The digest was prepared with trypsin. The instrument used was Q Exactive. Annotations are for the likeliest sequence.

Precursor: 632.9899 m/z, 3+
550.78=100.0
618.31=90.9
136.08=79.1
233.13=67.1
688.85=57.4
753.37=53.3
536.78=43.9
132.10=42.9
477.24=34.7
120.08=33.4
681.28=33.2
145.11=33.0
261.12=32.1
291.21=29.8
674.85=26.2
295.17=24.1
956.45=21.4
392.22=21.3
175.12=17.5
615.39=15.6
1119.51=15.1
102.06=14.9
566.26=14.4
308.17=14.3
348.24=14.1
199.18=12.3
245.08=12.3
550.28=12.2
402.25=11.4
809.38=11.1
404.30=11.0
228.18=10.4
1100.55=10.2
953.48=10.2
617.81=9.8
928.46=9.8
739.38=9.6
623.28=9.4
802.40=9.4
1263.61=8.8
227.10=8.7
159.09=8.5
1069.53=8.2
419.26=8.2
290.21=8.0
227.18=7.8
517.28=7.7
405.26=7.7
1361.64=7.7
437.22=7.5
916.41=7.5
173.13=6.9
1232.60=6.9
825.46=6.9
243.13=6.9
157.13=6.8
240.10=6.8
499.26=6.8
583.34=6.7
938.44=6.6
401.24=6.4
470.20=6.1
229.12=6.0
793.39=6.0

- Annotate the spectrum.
  immonium E at 102.06; immonium F at 120.08; y1 at 132.10; immonium Y at 136.08; tag ion at 145.11; int(EP) at 227.10; int(PY-CO) at 233.13; int(LE) at 243.13; int(ED) at 245.08; int(PY) at 261.12; y2 at 295.17; b1 at 308.17; y3 at 392.22; b2 at 437.22; b5²⁺ at 477.24; int(EDK(itraq4)-H2O) at 499.26; int(EDK(itraq4)) at 517.28; b6²⁺ at 550.78; b3 at 566.26; int(K(itraq4)FY) at 583.34; b4 at 681.28; b8²⁺ at 688.85; b9²⁺ at 753.37; b10-NH3²⁺ at 793.39; b5 at 953.48; b6 at 1100.55; b7 at 1263.61

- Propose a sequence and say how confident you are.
  (itraq4)-YEEDK(itraq4)FYLEPYL
Probability correct: 0.99

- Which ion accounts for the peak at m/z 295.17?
  The peak at m/z 295.17 belongs to y2, i.e. the last 2 residues (YL), charge 1+.